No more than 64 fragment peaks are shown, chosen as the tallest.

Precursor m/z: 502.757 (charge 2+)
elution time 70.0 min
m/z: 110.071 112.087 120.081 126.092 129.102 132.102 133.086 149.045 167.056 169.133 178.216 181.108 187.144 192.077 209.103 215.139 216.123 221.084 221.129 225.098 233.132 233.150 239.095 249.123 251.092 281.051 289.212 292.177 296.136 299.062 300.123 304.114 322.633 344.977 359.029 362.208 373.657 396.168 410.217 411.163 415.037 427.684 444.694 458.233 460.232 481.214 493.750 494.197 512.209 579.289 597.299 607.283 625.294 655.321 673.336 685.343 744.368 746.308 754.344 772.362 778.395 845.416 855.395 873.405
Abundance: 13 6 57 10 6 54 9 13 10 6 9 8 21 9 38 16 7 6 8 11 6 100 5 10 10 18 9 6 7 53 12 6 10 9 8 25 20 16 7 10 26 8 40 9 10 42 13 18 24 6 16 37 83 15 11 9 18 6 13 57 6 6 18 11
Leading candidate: AHSDTLFTI - confident, 99%
Modifications: none
Elemental formula: C45H69N11O15
Taxon: Homo sapiens
Order taken from the database: A1-H2
Ions assigned: 110.071 immonium H, 120.081 immonium F, 132.102 y(1), 181.108 a(2), 209.103 b(2), 215.139 y(2)-H2O, 221.129 internal-FT-CO, 225.098 internal-HS, 233.150 y(2), 249.123 internal-FT, 296.136 b(3), 304.114 internal-SDT, 362.208 y(3)-H2O, 411.163 b(4), 458.233 y(8)-H2O²⁺, 493.750 precursor-H2O²⁺, 494.197 b(5)-H2O, 512.209 b(5), 597.299 a(6), 607.283 b(6)-H2O, 625.294 b(6), 744.368 a(7), 772.362 b(7), 778.395 y(7)-H2O, 845.416 a(8), 855.395 b(8)-H2O, 873.405 b(8)

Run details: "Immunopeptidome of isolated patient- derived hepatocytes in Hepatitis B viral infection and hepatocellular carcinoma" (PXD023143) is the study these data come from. Source species: Homo sapiens. Conditions of this sample: extract: HLA-I bound peptides (immunoprecipitation). Note that the peptides were measured with no protease digestion. The fragmentation method was HCD, and the measurements were made on Orbitrap Fusion Lumos.